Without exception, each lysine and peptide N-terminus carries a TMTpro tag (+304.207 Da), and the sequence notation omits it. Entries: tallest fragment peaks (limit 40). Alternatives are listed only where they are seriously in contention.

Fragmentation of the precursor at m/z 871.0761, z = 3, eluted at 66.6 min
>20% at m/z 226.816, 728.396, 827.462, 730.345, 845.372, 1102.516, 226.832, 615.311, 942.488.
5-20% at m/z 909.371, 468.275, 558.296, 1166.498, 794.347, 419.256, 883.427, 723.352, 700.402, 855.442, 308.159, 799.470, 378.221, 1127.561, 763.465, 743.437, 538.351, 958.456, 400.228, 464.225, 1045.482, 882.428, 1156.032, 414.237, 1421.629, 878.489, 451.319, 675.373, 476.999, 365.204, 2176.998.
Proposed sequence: YM[Oxidation]LVDGQGNFGSIDGDSAAAM[Oxidation]R
Confidence in the match: highly likely
Mods: oxidation on M2 and oxidation on M21
Molecular formula: C103[13C]7H172N28[15N]2O39S2
Calculated mass: 2610.2015 Da
Intensity explained: 52%
Cleavages seen: 10 of 21
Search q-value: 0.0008
Measured neutral mass: 2610.206 Da
Order taken from the database: G6-Q7, G8-F10, G11-I13, G15-A18, A19-R22
What each peak is: 728.40 = b3, 827.46 = b4, 730.35 = y8-CH4SO, 845.37 = y9-CH4SO, 615.31 = b2, 942.49 = b5, 909.37 = y9, 468.28 = b1, 558.30 = y6-CH4SO, 1166.50 = y12, 794.35 = y8, 700.40 = a3, 799.47 = a4, 1127.56 = b7, 763.47 = b4-CH4SO, 958.46 = y10-CH4SO, 400.23 = y4-CH4SO, 464.23 = y4, 1045.48 = y11-CH4SO, 878.49 = b5-CH4SO

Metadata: Digestion enzyme: trypsin. Instrument: Orbitrap Fusion Lumos.